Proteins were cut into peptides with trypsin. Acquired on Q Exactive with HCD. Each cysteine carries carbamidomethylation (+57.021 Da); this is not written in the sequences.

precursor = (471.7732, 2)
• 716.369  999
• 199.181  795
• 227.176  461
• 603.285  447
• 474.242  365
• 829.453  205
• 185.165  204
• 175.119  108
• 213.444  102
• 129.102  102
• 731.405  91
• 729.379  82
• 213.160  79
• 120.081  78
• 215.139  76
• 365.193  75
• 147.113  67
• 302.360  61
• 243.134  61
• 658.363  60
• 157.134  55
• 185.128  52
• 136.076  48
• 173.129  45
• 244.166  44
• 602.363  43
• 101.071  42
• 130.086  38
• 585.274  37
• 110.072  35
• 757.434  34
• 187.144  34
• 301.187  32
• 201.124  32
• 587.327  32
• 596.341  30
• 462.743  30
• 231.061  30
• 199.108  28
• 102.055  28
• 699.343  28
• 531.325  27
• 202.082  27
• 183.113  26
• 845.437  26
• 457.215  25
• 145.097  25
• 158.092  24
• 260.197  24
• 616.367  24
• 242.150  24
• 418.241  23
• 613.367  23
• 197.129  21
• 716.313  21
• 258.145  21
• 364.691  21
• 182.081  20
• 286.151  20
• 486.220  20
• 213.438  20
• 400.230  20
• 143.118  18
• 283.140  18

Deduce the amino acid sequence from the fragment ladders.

The precursor ion (m/z 471.7732, charge 2+) has a neutral mass of 941.532 Da.

y series (read from the C-terminus; start 19.018, water plus a proton):
y1 175.119: +156.101 = R
y? 474.242: +299.123 = an open gap
y? 603.285: +129.043 = E
y? 716.369: +113.084 = L/I
y? 829.453: +113.084 = L/I
Gap from the last y ion to MH+: 113.09 = L/I

Result: LLLE[gap 299.123]R, incomplete where a mass is shown. L = Leu or Ile.

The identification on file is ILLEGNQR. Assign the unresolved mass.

- GNQ: calculated 299.123, observed 299.123
Its calculated mass is 941.529 Da, and the precursor gives 941.532.

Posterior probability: 99%
Interpreted peaks:
175.119: y1
474.242: y4
603.285: y5
716.369: y6
829.453: y7
227.176: b2
158.092: y1-NH3
286.151: y2-NH3
457.215: y4-NH3
585.274: y5-H2O
699.343: y6-NH3
199.181: a2
215.139: LE-CO internal
243.134: LE internal
101.071: immonium Q
102.055: immonium E